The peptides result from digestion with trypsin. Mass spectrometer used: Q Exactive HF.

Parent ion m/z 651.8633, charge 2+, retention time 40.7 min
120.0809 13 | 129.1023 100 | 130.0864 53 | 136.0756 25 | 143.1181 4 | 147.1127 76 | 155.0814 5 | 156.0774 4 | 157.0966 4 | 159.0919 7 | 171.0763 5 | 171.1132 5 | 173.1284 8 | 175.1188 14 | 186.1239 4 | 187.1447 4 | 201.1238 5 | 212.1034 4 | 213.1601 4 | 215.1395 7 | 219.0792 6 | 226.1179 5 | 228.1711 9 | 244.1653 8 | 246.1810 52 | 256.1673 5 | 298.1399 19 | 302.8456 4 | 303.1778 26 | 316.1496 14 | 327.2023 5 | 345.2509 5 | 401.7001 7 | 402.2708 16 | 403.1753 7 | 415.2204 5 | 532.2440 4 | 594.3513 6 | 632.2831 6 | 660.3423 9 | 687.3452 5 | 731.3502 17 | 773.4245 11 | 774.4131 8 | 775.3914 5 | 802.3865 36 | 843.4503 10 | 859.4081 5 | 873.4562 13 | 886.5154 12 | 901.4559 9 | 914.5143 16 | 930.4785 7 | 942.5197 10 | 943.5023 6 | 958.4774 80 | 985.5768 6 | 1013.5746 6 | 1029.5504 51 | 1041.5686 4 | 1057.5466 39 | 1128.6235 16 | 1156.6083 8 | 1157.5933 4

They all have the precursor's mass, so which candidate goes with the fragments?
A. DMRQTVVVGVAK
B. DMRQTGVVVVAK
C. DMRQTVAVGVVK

The answer is C, DMRQTVAVGVVK.

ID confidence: high, 99%
Peaks accounted for: 129.1023: y1-H2O, 130.0864: y1-NH3, 143.1181: internal-VA-CO, 147.1127: y1, 157.0966: internal-VG, 171.1132: internal-VA, 173.1284: internal-TV-CO, 201.1238: internal-TV, 219.0792: a2, 228.1711: y2-H2O, 246.1810: y2, 256.1673: internal-VGV, 327.2023: internal-VAVG, 345.2509: y3, 401.7001: b7^2+, 402.2708: y4, 403.1753: b3, 594.3513: y11^2+, 632.2831: b5, 731.3502: b6, 802.3865: b7, 873.4562: a8, 901.4559: b8, 930.4785: a9, 958.4774: b9, 1029.5504: a10, 1057.5466: b10, 1128.6235: a11, 1156.6083: b11